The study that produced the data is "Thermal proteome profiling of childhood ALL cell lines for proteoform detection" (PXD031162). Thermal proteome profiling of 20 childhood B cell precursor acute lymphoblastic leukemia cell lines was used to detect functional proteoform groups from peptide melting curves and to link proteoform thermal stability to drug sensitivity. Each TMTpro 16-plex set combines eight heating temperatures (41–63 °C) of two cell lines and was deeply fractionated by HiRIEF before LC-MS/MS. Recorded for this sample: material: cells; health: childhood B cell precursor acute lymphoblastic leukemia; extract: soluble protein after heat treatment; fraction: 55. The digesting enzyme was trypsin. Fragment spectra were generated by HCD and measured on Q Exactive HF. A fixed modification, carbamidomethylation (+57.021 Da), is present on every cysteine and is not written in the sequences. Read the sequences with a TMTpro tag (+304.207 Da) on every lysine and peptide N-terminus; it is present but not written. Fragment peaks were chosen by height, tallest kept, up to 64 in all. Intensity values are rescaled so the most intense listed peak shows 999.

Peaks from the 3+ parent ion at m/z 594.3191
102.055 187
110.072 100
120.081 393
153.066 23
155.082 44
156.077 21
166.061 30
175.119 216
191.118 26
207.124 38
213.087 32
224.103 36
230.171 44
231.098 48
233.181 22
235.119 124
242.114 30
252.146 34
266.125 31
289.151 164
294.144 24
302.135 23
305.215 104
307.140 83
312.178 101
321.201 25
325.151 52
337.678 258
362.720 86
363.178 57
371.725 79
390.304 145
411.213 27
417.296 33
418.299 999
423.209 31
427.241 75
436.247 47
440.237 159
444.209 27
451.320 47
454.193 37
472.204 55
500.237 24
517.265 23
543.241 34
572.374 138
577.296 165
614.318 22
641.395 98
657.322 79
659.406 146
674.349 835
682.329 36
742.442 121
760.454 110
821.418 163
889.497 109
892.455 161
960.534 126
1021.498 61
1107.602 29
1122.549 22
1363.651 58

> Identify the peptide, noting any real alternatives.
IPGSTEAFPHQHR
Est. probability: 99%

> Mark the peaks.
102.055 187 immonium E
110.072 100 immonium H
120.081 393 immonium F
153.066 23 none
155.082 44 internal-PG
156.077 21 none
166.061 30 none
175.119 216 y1
191.118 26 none
207.124 38 internal-PH-28
213.087 32 internal-TE-18
224.103 36 internal-PGS-18
230.171 44 none
231.098 48 internal-TE
233.181 22 none
235.119 124 internal-PH
242.114 30 internal-PGS
252.146 34 none
266.125 31 internal-HQ
289.151 164 y4^2
294.144 24 none
302.135 23 internal-TEA
305.215 104 tag ion
307.140 83 none
312.178 101 y2
321.201 25 none
325.151 52 none
337.678 258 y5^2
362.720 86 none
363.178 57 internal-PHQ
371.725 79 none
390.304 145 a1
411.213 27 y6^2
417.296 33 none
418.299 999 b1
423.209 31 y3-17
427.241 75 none
436.247 47 none
440.237 159 y3
444.209 27 none
451.320 47 none
454.193 37 none
472.204 55 internal-PGSTE
500.237 24 internal-PHQH
517.265 23 none
543.241 34 internal-PGSTEA
572.374 138 b3
577.296 165 y4
614.318 22 none
641.395 98 b4-18
657.322 79 y5-17
659.406 146 b4
674.349 835 y5
682.329 36 y12^2
742.442 121 b5-18
760.454 110 b5
821.418 163 y6
889.497 109 b6
892.455 161 y7
960.534 126 b7
1021.498 61 y8
1107.602 29 b8
1122.549 22 y9
1363.651 58 y12

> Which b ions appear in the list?
b1, b3, b4, b5, b6, b7 and b8.

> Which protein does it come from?
Paired amphipathic helix protein Sin3a (SIN3A, Q96ST3), residues 20 to 32.

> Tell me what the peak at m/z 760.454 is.
Identity of m/z 760.454: b5 - the first 5 residues (IPGST), charge 1+.